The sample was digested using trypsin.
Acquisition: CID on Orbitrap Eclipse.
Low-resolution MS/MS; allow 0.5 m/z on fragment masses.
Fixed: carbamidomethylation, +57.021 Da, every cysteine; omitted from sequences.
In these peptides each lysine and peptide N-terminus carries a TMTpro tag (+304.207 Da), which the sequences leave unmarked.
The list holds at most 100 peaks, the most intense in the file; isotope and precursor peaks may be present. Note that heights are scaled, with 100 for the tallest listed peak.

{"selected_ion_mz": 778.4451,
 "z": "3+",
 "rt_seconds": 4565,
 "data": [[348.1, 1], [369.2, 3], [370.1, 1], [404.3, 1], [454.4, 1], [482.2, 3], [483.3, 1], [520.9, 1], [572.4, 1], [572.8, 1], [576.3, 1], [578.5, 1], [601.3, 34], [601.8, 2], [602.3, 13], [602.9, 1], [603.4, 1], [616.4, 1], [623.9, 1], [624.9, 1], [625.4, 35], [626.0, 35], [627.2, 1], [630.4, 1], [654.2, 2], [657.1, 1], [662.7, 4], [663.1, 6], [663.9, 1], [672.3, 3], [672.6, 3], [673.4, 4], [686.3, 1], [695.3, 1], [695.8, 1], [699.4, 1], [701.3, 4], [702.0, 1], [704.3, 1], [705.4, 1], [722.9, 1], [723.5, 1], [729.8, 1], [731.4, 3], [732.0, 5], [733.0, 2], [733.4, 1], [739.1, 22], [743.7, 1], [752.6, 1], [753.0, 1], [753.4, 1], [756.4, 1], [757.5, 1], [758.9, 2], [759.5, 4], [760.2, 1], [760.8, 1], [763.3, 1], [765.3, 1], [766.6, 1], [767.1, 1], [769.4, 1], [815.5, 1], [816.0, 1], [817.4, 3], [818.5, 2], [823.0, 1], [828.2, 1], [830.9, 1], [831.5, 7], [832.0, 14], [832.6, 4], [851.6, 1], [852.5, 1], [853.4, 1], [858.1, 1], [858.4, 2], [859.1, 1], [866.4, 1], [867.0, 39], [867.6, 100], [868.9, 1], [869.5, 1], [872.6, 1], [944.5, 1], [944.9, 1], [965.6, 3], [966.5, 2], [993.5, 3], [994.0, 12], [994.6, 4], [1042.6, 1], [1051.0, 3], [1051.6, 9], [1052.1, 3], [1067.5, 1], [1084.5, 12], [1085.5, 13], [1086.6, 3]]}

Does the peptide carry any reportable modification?
No modification to report.

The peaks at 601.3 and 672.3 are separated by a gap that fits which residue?
Measured gap 71.0 versus residue mass 71.0: a match to alanine (A).

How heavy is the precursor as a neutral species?
Mass (neutral) 2332.313 Da, computed as (m/z − 1.00728) × 3.

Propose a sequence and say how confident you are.
VGDGAIKPDVTAPGVDIT
Conf.: 0.99

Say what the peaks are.
867.0 (b12++) | 625.4 (b7++) | 601.3 (y6) | 1084.5 (y11) | 994.0 (b15++) | 1051.6 (b16++) | 831.5 (b11++) | 817.4 (b6) | 731.4 (b9++) | 672.3 (y7) | 965.6 (y17++) | 758.9 (y12++) | 818.5 (b6 iso1)

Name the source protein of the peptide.
Peptidase S8/S53 domain-containing protein (KY5_3092, A0A291Q8I4), residues 408 to 425 (shared; other genes: 1).

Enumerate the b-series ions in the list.
b6, b7, b9, b11, b12, b15 and b16.

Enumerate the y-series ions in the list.
y6, y7, y11, y12 and y17.